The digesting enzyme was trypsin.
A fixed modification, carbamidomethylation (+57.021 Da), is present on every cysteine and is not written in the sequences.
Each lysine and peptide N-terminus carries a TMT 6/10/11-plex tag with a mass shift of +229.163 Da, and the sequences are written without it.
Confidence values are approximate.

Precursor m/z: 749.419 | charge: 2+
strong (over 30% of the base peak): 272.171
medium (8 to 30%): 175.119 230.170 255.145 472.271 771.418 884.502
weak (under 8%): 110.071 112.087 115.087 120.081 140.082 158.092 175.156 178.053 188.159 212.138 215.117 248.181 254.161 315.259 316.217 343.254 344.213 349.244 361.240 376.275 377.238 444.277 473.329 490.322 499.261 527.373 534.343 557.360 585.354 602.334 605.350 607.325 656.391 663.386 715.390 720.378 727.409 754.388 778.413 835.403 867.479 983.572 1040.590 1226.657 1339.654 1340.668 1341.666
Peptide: NQIADLVGADPR, highly likely
Mods: only the fixed ones
Calculated monoisotopic mass: 1496.8150 Da
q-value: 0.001
Annotation: [(175.119, "y1"), (272.171, "y2"), (727.409, "y7"), (344.213, "b1"), (472.271, "b2"), (585.354, "b3"), (656.391, "b4"), (771.418, "b5"), (884.502, "b6"), (983.572, "b7"), (1040.590, "b8"), (1226.657, "b10"), (158.092, "y1-NH3"), (254.161, "y2-H2O"), (255.145, "y2-NH3"), (754.388, "b5-NH3"), (867.479, "b6-NH3"), (316.217, "a1"), (444.277, "a2"), (557.360, "a3"), (112.087, "R-NH3 immonium"), (230.170, "whole tag")]